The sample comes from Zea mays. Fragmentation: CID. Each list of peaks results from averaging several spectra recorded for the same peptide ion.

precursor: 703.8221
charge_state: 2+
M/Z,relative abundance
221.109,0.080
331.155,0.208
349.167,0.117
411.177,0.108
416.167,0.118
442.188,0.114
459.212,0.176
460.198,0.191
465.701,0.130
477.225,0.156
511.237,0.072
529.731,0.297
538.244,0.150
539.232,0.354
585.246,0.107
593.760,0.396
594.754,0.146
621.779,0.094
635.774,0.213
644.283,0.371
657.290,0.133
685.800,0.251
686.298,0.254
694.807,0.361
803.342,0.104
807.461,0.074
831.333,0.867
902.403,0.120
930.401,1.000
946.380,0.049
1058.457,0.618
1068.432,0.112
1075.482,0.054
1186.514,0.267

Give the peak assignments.
y2 +TT 221.109 | y3 +Q 349.167 | y4 +Q 477.225 | b3 +IC(cam)H 411.177 | b4 +Q 539.232 | b6 +YE 831.333 | b6++ 416.167 | b7 +V 930.401 | b7++ 465.701 | b8 +Q 1058.457 | b8++ 529.731 | b9 +Q 1186.514 | b9++ 593.760 | b10++ +T 644.283 | y3-H2O 331.155 | y4-H2O 459.212 | y4-NH3 460.198 | b9-NH3++ 585.246 | b10-NH3++ 635.774 | a4 511.237 | a6 803.342 | a7 902.403 | p-H2O++ 694.807

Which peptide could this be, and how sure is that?
IC(cam)HQYEVQQTT
ID confidence: firm, 99%

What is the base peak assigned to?
m/z 930.401 is labelled b7, which refers to the first 7 residues (ICHQYEV), charge 1+.

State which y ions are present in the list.
y2, y3 and y4.

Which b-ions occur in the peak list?
b3, b4, b6, b7, b8, b9 and b10.